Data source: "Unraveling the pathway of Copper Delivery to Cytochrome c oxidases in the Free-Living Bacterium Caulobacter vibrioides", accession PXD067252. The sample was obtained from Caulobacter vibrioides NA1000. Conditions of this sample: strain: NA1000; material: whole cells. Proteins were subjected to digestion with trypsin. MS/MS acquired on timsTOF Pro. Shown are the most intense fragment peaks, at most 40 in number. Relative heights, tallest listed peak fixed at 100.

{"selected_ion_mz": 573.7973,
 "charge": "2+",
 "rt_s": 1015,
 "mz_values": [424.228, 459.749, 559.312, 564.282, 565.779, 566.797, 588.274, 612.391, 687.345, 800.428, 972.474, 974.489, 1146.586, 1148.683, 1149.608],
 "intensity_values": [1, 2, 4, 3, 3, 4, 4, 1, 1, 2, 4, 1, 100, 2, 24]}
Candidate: RSASADVIGDR
Match confidence: good, 90%
Monoisotopic mass: 1145.5789 Da | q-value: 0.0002
Annotated peaks: 588.27 [b(6)] | 687.35 [b(7)] | 800.43 [b(8)] | 972.47 [b(10)] | 1146.59 [prec]